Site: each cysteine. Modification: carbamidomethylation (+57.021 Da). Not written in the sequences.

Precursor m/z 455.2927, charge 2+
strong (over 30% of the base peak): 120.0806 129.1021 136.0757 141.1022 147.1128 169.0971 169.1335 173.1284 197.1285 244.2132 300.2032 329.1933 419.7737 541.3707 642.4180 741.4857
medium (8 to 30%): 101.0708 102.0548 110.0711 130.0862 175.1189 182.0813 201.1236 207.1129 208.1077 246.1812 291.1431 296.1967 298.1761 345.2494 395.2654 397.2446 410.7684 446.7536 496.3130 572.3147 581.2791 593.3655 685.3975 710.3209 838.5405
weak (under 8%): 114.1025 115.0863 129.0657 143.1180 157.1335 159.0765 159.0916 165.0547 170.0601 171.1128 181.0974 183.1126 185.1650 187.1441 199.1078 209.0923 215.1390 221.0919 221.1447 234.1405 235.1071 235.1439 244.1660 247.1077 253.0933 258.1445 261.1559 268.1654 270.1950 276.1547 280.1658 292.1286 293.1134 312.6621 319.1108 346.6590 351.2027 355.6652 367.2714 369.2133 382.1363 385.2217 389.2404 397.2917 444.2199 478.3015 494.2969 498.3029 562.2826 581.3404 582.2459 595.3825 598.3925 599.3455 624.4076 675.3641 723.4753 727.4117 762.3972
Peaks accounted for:
147.1128	y1
246.1812	y2
345.2494	y3
541.3707	y5
642.4180	y6
741.4857	y7
838.5405	y8
419.7737	y8++
169.0971	b2
268.1654	b3
369.2133	b4
129.1021	y1-H2O
130.0862	y1-NH3
624.4076	y6-H2O
723.4753	y7-H2O
410.7684	y8-H2O++
351.2027	b4-H2O
141.1022	a2
280.1658	int(PVT-H2O)
296.1967	int(PVV)
298.1761	int(PVT)
395.2654	int(PVVV)
397.2446	int(VTPV)
494.2969	int(PVTPV)
593.3655	int(PVTPVV)
Top candidate: APVTPVVVK (confident)
Modified residues: none | Calculated mass: 908.5695 Da | Mass error: +1.5 ppm | Share of listed intensity explained: 45% | Cleavages seen: 7 of 8 | Protein: Small ribosomal subunit protein uS10 (EHI_140170, C4M466) | Protein positions: 10-18 | Measured neutral mass: 908.571 Da

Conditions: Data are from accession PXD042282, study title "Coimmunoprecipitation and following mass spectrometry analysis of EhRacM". organism=Entamoeba histolytica HM-1:IMSS. Recorded for this sample: strain: HM-1:IMSS; material: trophozoites; genotype: HA-EhRacM overexpression; treatment: DSP crosslinking; medium: BIS medium; extract: anti-HA co-immunoprecipitation eluate. Cleavage enzyme: trypsin. Instrument of acquisition: Orbitrap Fusion Lumos.